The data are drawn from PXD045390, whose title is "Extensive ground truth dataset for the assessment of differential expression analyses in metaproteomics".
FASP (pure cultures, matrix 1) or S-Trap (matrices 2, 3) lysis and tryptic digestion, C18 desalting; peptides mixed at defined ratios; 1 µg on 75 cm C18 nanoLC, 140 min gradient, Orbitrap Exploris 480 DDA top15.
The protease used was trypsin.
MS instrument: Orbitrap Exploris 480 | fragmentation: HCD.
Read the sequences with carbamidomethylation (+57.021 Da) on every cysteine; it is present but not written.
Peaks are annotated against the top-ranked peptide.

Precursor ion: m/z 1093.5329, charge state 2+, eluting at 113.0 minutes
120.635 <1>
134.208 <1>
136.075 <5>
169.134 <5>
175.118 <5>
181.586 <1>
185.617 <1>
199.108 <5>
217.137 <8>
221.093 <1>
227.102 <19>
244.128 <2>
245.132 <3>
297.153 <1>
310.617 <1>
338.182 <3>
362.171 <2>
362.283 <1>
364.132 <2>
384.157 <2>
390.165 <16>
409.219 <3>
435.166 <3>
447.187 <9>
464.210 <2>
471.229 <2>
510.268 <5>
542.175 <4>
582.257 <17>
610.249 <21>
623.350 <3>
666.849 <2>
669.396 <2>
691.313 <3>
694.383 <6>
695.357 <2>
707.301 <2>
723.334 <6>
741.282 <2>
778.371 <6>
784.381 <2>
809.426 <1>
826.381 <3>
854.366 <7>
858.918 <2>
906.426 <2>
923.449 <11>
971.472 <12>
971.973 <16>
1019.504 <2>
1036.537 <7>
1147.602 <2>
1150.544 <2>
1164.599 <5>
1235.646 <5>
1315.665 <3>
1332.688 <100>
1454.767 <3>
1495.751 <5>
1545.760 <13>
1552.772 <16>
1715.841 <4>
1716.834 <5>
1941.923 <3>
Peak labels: 175.118 y1; 338.182 y2; 409.219 y3; 510.268 y4; 623.350 y5; 694.383 y6; 809.426 y7; 923.449 y8; 1036.537 y9; 1164.599 y10; 1235.646 y11; 1332.688 y12; 666.849 y12²⁺; 1495.751 y13; 1552.772 y14; 1715.841 y15; 1941.923 y17; 971.472 y17²⁺; 245.132 b2; 471.229 b4; 691.313 b6; 854.366 b7; 906.426 y8-NH3; 1019.504 y9-NH3; 1315.665 y12-NH3; 217.137 a2; 826.381 a7; 199.108 PE-CO internal; 221.093 YG internal; 227.102 PE internal; 384.157 YGY internal; 390.165 PEY internal; 447.187 PEYG internal; 610.249 PEYGY internal; 707.301 PEYGYP internal; 136.075 immonium Y; 971.973 y17²⁺+i; 1716.834 y15+i
Candidates:
#1 LMPEYGYPAQINDALTAYR | 99%
Mods: none; Chemical formula: C99H148N24O30S; Precursor mass error: -0.1 ppm; Intensity explained: 79%; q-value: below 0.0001; Measured neutral mass: 2185.051 Da; Stretches of unproven order: L1-M2, P3-E4